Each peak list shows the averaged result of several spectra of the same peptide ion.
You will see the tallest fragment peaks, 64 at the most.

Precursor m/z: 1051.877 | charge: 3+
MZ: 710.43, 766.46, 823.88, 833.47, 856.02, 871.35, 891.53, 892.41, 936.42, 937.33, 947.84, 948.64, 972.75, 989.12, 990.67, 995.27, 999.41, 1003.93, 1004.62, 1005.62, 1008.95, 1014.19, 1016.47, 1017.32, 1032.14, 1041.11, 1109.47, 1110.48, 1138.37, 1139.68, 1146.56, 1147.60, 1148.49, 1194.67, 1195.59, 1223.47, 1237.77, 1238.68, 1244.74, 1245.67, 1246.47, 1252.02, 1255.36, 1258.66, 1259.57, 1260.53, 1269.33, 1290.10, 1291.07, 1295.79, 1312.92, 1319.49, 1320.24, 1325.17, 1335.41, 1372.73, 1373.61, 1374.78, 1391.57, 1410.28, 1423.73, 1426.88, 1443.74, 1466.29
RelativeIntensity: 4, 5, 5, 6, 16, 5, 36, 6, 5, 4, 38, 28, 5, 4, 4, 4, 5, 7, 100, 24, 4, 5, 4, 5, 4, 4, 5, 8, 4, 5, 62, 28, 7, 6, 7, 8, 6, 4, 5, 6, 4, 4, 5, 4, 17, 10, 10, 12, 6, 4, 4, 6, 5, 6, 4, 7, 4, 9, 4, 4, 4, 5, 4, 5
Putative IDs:
1. [+304.2054]-RGEADMM[+15.9949]IAGGTEAAIIPIGLGGFVAC[+57.0215]R (0.55)
2. [+304.2054]-RGEADM[+15.9949]MIAGGTEAAIIPIGLGGFVAC[+57.0215]R (0.45)
Positional isomers that this scan does not fully resolve.
Protein: 3-oxoacyl-[acyl-carrier-protein] synthase I, chloroplastic (KAS1, P52410); Species: Arabidopsis thaliana
Interpreted peaks, taking the likeliest candidate: [(1004.62, "b17 2+"), (1146.56, "y11"), (947.84, "b16 2+"), (891.53, "b15 2+"), (1147.60, "y11 M+1"), (1259.57, "y12"), (856.02, "b14 2+"), (1260.53, "y12 M+1"), (1374.78, "b25 2+"), (1372.73, "y13"), (833.47, "b5"), (1325.17, "b24 2+"), (766.46, "y7"), (1443.74, "y14"), (1373.61, "y13 M+1")]

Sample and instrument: Organism of origin: Arabidopsis thaliana. Method used for fragmentation: CID. Low-resolution MS/MS; allow 0.5 m/z on fragment masses.